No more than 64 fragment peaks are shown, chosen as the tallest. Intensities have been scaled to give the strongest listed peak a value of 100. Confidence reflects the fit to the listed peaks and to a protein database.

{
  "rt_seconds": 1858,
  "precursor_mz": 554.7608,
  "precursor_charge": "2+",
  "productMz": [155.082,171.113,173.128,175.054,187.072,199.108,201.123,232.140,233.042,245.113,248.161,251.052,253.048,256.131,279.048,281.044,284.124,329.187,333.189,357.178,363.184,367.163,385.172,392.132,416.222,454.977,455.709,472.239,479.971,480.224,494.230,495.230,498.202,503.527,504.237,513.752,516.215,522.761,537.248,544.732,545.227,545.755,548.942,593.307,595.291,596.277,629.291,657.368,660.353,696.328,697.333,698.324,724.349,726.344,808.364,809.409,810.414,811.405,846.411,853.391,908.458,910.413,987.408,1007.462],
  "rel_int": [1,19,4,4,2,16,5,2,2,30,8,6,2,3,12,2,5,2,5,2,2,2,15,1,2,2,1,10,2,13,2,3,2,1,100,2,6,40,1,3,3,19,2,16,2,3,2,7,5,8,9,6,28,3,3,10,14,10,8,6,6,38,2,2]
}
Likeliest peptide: TPGEMLM(ox)TGR (prob. 0.99)
Formula: C44H77N13O16S2; Error: +1.6 ppm; Bonds covered: 8 of 9; Source protein: Myosin light chain kinase 3 (MYLK3, Q32MK0); Residues: 344-353; Species: Homo sapiens; Neutral mass: 1107.507 Da
Ion assignments:
155.082: internal-PG
171.113: a2
187.072: internal-GE
199.108: b2
232.140: y2
256.131: b3
284.124: internal-PGE
333.189: y3
357.178: a4
367.163: b4-H2O
385.172: b4
455.709: y8++
472.239: y9-CH4SO++
480.224: y4
495.230: y9-H2O++
498.202: b5-H2O
504.237: y9++
516.215: b5
522.761: prec-CH4SO++
545.755: prec-H2O++
593.307: y5
629.291: b6
660.353: y6-CH4SO
724.349: y6
846.411: y8-CH4SO
853.391: y7
910.413: y8
1007.462: y9

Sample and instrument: Sample from Homo sapiens. Peptide fragmentation: HCD.